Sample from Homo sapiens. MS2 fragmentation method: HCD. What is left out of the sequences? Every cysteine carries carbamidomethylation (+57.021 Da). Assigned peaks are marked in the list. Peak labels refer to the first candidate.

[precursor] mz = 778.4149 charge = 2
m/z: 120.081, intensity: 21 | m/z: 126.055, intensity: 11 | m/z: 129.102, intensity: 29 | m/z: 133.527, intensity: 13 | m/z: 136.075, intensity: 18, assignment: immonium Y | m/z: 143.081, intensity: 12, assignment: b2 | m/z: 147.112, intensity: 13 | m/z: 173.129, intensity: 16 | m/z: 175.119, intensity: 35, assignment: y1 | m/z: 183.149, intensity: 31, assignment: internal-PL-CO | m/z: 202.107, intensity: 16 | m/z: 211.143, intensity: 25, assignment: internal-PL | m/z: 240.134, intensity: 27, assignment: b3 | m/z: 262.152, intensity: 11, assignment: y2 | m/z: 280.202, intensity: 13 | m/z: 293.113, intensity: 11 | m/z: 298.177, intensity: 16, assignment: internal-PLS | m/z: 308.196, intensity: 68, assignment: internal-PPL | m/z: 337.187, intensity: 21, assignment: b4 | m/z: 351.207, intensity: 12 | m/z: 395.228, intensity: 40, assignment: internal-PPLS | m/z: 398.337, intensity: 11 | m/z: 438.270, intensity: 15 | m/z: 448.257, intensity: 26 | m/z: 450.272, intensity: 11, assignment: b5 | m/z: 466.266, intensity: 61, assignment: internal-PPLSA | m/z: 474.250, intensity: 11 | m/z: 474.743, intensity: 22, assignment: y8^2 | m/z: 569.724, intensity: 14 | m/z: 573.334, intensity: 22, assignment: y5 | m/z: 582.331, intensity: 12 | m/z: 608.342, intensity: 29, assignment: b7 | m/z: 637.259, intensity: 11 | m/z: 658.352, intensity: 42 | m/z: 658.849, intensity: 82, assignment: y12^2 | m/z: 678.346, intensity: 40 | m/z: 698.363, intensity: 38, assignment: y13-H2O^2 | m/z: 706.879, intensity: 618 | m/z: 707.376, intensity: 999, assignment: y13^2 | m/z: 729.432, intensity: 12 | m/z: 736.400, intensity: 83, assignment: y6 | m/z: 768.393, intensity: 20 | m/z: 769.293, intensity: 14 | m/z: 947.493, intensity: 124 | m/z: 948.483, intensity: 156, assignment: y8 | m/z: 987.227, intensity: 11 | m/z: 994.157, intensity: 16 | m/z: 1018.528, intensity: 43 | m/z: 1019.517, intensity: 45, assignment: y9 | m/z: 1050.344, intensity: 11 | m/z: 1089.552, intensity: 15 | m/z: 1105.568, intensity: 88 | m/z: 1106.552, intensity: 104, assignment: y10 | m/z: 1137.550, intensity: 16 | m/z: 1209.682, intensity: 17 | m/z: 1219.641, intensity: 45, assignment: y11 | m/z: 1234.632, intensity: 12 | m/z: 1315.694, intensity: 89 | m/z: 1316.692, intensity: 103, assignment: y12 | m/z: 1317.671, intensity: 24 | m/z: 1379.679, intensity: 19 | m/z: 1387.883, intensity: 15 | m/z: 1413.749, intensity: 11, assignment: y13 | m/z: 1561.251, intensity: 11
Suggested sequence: AAPPLSAPN(deam)YPTISR, probability 90%
Chemical formula: C70H110N18O22 | Theoretical neutral mass: 1554.8042 Da | Share of listed intensity explained: 58% | Bond coverage: 10 of 14 | Source protein: Fibulin-5 (FBLN5, Q9UBX5) | Order not shown by the fragments: P8-N9, P11-I13